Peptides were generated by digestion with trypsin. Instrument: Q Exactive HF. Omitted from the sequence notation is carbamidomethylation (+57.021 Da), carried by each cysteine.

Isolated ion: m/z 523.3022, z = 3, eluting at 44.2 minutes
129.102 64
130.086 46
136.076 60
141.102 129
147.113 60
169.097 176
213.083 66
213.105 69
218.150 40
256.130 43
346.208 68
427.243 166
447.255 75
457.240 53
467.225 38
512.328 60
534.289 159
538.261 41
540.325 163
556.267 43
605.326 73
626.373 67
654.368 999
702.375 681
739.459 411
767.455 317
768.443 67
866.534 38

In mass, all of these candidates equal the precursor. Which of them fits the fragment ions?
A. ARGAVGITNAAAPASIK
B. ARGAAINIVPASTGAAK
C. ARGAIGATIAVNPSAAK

The answer is B. Ion matches (b and y): 1 for A, 11 for B and 2 for C.

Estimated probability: 99%
Interpreted peaks: 147.11 y1+, 218.15 y2+, 346.21 y4+, 447.26 y5+, 534.29 y6+, 605.33 y7+, 702.38 y8+, 427.24 b5+, 540.33 b6+, 654.37 b7+, 767.46 b8+, 129.10 y1-H2O+, 130.09 y1-NH3+, 512.33 a6+, 626.37 a7+, 739.46 a8+, 141.10 internal-PA-CO, 169.10 internal-PA, 256.13 internal-PAS